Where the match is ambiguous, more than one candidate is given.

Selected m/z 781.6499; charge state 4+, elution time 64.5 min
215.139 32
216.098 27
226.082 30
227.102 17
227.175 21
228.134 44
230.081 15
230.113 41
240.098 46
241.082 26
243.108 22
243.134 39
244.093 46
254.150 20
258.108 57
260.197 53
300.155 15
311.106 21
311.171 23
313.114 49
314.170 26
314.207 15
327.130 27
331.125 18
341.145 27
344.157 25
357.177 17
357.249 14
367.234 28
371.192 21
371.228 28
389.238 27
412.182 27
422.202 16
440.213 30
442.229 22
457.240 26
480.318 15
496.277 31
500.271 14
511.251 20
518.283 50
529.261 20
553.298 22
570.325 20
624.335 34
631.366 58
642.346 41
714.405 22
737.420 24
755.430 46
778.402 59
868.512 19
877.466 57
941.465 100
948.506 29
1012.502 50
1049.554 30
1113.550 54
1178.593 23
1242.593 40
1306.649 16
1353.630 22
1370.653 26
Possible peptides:
* ALEQSILLTQNINESVQETAYM[Oxidation]IEELK - confident, 99%
Formula: C135H223N33O49S
Calculated mass: 3122.5693 Da
Error: +0.4 ppm
Matched intensity: 81%
Backbone bonds with an ion: 16 of 26
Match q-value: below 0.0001
Organism: Aliivibrio salmonicida
Observed mass: 3122.570 Da
Order not fixed by the main ion series: A1-E3, T9-V16, L26-K27
Ion assignments:
* 260.197 = y2
* 389.238 = y3
* 518.283 = y4
* 631.366 = y5
* 778.402 = y6
* 941.465 = y7
* 1012.502 = y8
* 1113.550 = y9
* 1242.593 = y10
* 1370.653 = y11
* 314.170 = b3
* 442.229 = b4
* 529.261 = b5
* 642.346 = b6
* 755.430 = b7
* 868.512 = b8
* 371.228 = y3-H2O
* 500.271 = y4-H2O
* 714.405 = y6-CH4SO
* 877.466 = y7-CH4SO
* 948.506 = y8-CH4SO
* 1049.554 = y9-CH4SO
* 1178.593 = y10-CH4SO
* 1306.649 = y11-CH4SO
* 1353.630 = y11-NH3
* 511.251 = b5-H2O
* 624.335 = b6-H2O
* 737.420 = b7-H2O
* 215.139 = int. LT
* 216.098 = int. QS
* 226.082 = int. NE-H2O
* 227.175 = int. IL
* 228.134 = int. NI
* 230.113 = int. TQ
* 240.098 = int. EQ-H2O
* 243.108 = int. QN
* 243.134 = int. LE
* 244.093 = int. NE
* 258.108 = int. EQ
* 311.106 = int. YM[Oxidation]
* 313.114 = int. NES-H2O
* 314.207 = int. SIL
* 331.125 = int. NES
* 344.157 = int. TQN
* 357.177 = int. INE
* 371.192 = int. LEQ
* 457.240 = int. LTQN

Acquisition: Sample origin: Aliivibrio salmonicida LFI1238. The proteins underwent trypsin digestion. Instrument and fragmentation method: Q Exactive, HCD.